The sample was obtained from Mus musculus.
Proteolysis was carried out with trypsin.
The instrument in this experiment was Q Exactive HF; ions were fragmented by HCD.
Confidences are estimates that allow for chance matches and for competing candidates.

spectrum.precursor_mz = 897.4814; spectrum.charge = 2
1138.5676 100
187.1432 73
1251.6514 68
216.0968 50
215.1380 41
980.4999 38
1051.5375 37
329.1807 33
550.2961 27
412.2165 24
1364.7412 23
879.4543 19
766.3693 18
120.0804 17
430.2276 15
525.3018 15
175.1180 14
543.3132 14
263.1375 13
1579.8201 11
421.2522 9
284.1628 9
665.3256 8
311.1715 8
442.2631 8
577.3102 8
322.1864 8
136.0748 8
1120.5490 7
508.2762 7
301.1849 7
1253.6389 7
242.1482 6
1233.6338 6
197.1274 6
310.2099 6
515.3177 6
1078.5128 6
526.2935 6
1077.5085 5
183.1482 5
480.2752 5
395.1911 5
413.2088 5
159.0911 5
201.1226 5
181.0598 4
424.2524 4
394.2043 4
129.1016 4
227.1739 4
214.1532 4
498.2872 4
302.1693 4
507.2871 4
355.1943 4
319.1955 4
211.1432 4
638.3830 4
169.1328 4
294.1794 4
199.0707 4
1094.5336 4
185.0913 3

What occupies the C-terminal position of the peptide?
Arginine [R].

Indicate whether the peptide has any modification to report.
None to report.

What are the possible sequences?
TISQLLSATLTDEVFR
Posterior probability: 99%
Also possible: none

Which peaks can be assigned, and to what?
120.0804 imm(F), 175.1180 y_1, 187.1432 a_2, 197.1274 b_2-H2O, 201.1226 internal IS, 214.1532 internal QL-CO, 215.1380 b_2, 216.0968 internal SQ, 227.1739 internal LL, 242.1482 internal QL, 284.1628 b_3-H2O, 302.1693 b_3, 311.1715 internal ISQ-H2O, 322.1864 y_2, 329.1807 internal ISQ, 412.2165 b_4-H2O, 421.2522 y_3, 430.2276 b_4, 442.2631 internal ISQL, 515.3177 a_5, 525.3018 b_5-H2O, 543.3132 b_5, 550.2961 y_4, 638.3830 b_6-H2O, 665.3256 y_5, 766.3693 y_6, 879.4543 y_7, 980.4999 y_8, 1051.5375 y_9, 1120.5490 y_10-H2O, 1138.5676 y_10, 1233.6338 y_11-H2O, 1251.6514 y_11, 1364.7412 y_12, 1579.8201 y_14